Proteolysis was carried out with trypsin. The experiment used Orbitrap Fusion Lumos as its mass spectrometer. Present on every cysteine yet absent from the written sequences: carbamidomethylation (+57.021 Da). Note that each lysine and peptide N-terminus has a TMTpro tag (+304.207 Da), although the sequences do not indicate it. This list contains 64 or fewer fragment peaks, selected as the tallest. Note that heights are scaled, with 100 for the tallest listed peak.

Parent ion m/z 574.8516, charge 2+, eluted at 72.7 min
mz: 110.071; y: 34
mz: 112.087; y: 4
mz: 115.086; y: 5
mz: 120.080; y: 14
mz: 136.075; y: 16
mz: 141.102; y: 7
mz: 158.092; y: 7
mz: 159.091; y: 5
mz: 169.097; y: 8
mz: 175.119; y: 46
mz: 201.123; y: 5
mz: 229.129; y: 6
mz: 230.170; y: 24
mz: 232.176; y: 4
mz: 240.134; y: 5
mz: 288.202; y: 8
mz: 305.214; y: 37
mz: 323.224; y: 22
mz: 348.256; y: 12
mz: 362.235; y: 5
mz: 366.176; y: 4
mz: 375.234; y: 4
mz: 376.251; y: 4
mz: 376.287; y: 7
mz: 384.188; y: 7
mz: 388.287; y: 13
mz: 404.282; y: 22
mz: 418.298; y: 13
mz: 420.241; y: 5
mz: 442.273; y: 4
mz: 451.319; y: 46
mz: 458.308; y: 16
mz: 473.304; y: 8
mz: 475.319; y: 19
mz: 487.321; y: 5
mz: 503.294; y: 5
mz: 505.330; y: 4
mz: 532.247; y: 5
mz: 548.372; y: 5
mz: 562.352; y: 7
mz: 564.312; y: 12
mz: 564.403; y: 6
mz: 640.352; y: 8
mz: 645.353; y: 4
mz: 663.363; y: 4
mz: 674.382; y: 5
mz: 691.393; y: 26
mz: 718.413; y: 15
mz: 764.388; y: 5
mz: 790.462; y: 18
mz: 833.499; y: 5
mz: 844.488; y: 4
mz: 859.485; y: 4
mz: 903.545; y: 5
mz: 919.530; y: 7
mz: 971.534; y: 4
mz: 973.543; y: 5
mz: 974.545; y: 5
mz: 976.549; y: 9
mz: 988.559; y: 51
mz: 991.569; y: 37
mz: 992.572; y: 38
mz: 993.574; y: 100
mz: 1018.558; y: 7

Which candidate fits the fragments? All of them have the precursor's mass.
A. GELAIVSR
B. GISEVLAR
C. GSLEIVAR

The peptide is GISEVLAR (B).

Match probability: 99%
Assignments: 175.119 [y1] | 458.308 [y4] | 674.382 [y6] | 362.235 [b1] | 475.319 [b2] | 562.352 [b3] | 691.393 [b4] | 790.462 [b5] | 903.545 [b6] | 158.092 [y1-NH3] | 229.129 [y2-NH3] | 112.087 [imm(R-NH3)] | 305.214 [cleaved tag]